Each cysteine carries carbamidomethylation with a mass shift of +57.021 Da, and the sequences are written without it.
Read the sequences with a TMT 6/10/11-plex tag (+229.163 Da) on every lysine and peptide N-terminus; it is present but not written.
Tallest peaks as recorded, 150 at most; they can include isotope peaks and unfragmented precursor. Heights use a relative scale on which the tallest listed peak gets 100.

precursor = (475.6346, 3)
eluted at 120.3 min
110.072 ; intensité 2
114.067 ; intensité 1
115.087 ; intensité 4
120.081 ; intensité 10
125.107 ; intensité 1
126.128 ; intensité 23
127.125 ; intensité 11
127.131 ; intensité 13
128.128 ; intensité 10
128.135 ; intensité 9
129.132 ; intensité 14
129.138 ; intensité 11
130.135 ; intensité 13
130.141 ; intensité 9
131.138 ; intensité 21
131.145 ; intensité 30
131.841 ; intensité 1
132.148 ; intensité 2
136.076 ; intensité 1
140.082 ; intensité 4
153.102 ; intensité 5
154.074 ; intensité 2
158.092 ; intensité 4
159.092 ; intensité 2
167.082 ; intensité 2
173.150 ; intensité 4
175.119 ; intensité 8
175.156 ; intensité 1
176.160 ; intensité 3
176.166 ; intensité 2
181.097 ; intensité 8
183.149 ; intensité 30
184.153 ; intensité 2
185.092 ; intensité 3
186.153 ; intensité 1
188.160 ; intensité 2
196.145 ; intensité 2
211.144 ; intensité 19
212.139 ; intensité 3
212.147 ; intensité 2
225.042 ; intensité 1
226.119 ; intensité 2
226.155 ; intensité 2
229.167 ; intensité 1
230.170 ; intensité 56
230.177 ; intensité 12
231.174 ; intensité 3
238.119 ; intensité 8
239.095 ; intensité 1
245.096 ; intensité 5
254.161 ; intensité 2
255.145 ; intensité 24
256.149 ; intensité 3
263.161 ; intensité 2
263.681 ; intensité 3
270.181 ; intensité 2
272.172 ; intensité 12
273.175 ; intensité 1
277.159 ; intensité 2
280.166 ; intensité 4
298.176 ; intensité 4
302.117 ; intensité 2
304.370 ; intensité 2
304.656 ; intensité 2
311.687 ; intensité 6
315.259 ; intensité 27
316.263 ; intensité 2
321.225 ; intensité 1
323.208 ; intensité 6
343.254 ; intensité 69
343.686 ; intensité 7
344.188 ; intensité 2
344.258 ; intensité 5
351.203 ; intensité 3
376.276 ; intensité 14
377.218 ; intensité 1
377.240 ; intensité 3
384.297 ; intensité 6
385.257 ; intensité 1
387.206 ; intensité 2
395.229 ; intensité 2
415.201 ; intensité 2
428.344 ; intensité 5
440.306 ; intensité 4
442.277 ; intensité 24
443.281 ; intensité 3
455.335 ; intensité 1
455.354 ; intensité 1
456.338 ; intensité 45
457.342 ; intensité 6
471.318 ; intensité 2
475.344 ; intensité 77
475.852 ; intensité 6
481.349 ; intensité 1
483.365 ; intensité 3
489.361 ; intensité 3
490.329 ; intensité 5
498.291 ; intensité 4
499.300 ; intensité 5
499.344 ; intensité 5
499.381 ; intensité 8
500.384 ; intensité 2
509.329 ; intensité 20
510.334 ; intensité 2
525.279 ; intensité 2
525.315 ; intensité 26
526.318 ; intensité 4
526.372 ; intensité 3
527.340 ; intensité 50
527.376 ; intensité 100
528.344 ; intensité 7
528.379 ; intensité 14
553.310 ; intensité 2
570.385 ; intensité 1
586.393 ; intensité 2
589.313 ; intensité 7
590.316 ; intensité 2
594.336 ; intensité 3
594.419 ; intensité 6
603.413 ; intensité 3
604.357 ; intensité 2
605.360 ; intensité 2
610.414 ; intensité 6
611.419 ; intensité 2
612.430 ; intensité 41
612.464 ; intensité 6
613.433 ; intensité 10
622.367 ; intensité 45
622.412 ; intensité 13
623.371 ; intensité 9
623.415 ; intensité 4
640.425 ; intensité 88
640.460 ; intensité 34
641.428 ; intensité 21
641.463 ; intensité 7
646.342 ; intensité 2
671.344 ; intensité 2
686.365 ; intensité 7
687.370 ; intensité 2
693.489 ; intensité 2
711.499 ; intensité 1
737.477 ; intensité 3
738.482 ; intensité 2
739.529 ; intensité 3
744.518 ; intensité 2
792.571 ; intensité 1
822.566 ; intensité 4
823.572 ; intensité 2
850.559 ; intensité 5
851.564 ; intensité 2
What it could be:
* LLALVPM[Oxidation]GIPR [confident]
Modifications: oxidation on M7
Mass error: +2.2 ppm
Matched intensity: 54%
Backbone bonds with an ion: 10 of 10
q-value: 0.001
Protein match: Cytochrome P450 2S1 (CYP2S1, Q96SQ9)
Location: 363-373
Species: Homo sapiens
Observed mass: 1423.882 Da
Explained peaks: reporter ion (126.13) | reporter ion (127.13) | reporter ion (127.13) | reporter ion (128.13) | reporter ion (128.14) | reporter ion (129.13) | reporter ion (129.14) | reporter ion (130.14) | reporter ion (130.14) | reporter ion (131.14) | reporter ion (131.15) | reporter ion 13C (132.15) | y1-NH3 (158.09) | y1 (175.12) | intact tag (230.17) | intact tag 13C (231.17) | y2-H2O (254.16) | y2-NH3 (255.15) | y2-NH3 13C (256.15) | y2 (272.17) | y2 13C (273.18) | PM[Oxidation]G internal (302.12) | y6-CH4SO++ (311.69) | a1 (315.26) | a1 13C (316.26) | b1 (343.25) | y6++ (343.69) | y6++ 13C (344.19) | b1 13C (344.26) | y3 (385.26) | PM[Oxidation]GI internal (415.20) | a2 (428.34) | y4 (442.28) | y4 13C (443.28) | b2 (456.34) | b2 13C (457.34) | a3 (499.38) | a3 13C (500.38) | y5-CH4SO (525.32) | y5-CH4SO 13C (526.32) | b3 (527.38) | b3 13C (528.38) | y5 (589.31) | y5 13C (590.32) | a4 (612.46) | y6-CH4SO (622.37) | y6-CH4SO 13C (623.37) | b4 (640.46) | b4 13C (641.46) | y6 (686.37) | y6 13C (687.37) | b5 (739.53)

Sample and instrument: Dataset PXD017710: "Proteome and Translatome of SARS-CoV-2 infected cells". Derived from Homo sapiens. Sample details: run type: fraction series; material: cells; fraction: 8. Cleavage enzyme: trypsin. Note that the data were acquired on Q Exactive HF with HCD fragmentation.